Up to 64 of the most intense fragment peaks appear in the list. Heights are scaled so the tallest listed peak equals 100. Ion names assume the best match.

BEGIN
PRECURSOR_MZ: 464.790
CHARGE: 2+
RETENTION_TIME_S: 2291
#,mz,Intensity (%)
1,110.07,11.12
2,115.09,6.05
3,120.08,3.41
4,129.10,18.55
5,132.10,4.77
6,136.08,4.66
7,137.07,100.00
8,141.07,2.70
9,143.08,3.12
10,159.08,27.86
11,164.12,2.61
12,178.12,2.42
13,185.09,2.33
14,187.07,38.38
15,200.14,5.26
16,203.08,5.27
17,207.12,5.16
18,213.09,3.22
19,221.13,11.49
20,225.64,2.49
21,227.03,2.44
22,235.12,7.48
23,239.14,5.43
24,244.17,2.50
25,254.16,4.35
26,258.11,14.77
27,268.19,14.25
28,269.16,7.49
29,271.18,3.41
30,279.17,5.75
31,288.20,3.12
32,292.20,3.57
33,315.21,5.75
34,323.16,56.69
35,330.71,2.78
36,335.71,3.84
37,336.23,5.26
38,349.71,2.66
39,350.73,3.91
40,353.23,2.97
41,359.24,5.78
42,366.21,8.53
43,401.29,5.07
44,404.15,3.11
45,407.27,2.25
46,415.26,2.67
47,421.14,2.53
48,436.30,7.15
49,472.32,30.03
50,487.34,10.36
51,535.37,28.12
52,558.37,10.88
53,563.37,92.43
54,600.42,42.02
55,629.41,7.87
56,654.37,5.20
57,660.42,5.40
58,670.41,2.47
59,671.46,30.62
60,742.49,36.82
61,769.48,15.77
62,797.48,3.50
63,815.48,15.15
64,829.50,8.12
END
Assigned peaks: y1 at 132.10, y2 at 269.16, y3 at 366.21, y7 at 829.50, y7^2+ at 415.26, b3 at 353.23, b4^2+ at 225.64, b5 at 563.37, b6 at 660.42, b6^2+ at 330.71, b7 at 797.48, a5 at 535.37, a7 at 769.48, imm H at 110.07
Possible peptides:
#1 VPRPIPHI (prob. 99%)
Formula: C44H73N13O9; Intensity explained: 24%; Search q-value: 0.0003; Protein: OCIA domain-containing protein 1 (OCIAD1, Q9NX40); Species: Homo sapiens; Residues the ladder does not order: P2-R3
Looks chimeric with: DAAAKALRI/2 at m/z 464.78, with b2 at 187.07, b3 at 258.11, y2 at 288.20, y3 at 401.29, y4 at 472.32, y5 at 600.42, y6 at 671.46, y7 at 742.49

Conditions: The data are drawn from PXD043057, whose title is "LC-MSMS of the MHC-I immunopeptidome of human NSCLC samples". The sample material stems from Homo sapiens. The sample: material: lung tumor tissue; clinical group: non-small cell lung carcinoma; extract: MHC class I immunoprecipitation (W6/32), eluted peptides. Undigested sample; no protease applied. Data were collected on orbitrap.